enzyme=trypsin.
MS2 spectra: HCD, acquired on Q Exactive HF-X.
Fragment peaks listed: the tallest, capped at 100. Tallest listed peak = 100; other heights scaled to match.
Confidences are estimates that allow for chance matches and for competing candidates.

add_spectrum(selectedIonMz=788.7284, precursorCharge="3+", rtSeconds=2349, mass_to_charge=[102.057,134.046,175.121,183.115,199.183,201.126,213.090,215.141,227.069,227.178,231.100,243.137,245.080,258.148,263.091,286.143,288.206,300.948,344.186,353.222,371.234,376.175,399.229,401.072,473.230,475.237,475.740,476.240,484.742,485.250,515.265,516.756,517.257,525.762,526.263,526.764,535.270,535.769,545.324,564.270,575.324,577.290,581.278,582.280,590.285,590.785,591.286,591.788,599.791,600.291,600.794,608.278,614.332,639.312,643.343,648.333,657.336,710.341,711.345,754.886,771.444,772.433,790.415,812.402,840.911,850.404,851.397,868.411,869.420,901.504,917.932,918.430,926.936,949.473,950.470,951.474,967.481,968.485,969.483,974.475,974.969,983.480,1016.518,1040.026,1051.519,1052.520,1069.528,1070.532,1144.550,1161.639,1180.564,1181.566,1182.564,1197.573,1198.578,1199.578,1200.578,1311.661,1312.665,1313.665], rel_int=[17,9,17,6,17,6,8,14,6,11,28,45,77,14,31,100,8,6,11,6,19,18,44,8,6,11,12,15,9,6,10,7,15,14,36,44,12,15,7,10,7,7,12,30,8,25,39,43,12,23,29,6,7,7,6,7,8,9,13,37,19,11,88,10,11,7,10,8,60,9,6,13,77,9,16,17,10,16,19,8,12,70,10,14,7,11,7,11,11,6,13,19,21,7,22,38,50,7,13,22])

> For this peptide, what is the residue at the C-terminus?
Residue: arginine (R).

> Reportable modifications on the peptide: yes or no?
Yes. Present: deamidation on N9.

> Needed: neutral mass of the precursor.
A neutral mass of 2363.163 Da follows from (m/z − 1.00728) × 3.

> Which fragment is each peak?
286.143 = b3+ | 926.936 = y16++ | 983.480 = y17++ | 869.420 = y15++ | 399.229 = b4+ | 754.886 = y12++ | 371.234 = a4+ | 102.057 = immonium E | 175.121 = y1+ | 1040.026 = y18++ | 258.148 = a3+ | 918.430 = y16-NH3++ | 974.969 = y17-NH3++ | 840.911 = y14++ | 1016.518 = y8+ | 812.402 = y13++ | 901.504 = y7+ | 974.475 = y17-H2O++ | 657.336 = y5-NH3+ | 545.324 = y4+ | 917.932 = y16-H2O++

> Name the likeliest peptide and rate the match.
GDIIIDGGN(+0.98)SNYKDNLEQNKR
Confidence: fairly high